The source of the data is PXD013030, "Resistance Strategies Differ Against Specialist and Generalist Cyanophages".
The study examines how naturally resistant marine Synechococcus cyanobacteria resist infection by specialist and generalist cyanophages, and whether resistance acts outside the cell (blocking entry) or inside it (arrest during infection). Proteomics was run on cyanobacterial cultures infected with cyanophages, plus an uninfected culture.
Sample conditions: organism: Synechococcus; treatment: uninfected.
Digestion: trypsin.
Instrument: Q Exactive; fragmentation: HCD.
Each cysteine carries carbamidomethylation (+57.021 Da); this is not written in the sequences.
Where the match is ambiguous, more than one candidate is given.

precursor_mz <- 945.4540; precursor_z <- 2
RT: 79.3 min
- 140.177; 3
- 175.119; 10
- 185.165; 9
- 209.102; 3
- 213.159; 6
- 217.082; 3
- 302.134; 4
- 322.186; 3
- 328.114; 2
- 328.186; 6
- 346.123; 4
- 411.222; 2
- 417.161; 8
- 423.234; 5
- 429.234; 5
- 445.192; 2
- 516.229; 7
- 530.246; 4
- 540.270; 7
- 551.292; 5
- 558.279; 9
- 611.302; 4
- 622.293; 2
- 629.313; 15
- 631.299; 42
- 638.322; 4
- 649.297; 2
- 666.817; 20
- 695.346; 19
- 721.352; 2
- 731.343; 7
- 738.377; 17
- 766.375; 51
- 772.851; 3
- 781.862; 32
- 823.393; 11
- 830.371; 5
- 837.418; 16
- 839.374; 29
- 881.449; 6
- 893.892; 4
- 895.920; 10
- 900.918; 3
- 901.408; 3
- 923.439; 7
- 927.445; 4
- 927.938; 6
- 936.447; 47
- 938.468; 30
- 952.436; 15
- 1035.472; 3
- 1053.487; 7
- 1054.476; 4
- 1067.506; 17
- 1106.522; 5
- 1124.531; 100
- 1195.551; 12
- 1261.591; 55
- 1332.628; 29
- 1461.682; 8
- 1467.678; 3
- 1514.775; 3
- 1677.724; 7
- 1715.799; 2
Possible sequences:
1. VIDTEAHGETAAGSQTFR | very strong, 99%
Formula: C79H124N24O30
Theoretical neutral mass: 1888.8915 Da
Intensity explained: 92%
Cleavages seen: 17 of 17
Residues the ladder does not order: none
Interpreted peaks:
175.12,y1
322.19,y2
423.23,y3
551.29,y4
638.32,y5
695.35,y6
837.42,y8
938.47,y9
1067.51,y10
1261.59,y12
631.30,y12^2+
1332.63,y13
666.82,y13^2+
1461.68,y14
731.34,y14^2+
781.86,y15^2+
1677.72,y16
839.37,y16^2+
895.92,y17^2+
213.16,b2
328.19,b3
429.23,b4
558.28,b5
629.31,b6
766.38,b7
823.39,b8
952.44,b9
1053.49,b10
1124.53,b11
1195.55,b12
1467.68,b15
1715.80,b17
622.29,y12-18^2+
772.85,y15-18^2+
830.37,y16-18^2+
411.22,b4-18
540.27,b5-18
611.30,b6-18
1035.47,b10-18
1106.52,b11-18
185.17,a2
738.38,a7
936.45,p-18^2+
209.10,int AH
217.08,int DT
302.13,int TEA
328.11,int DTE-18
346.12,int DTE
417.16,int DTEA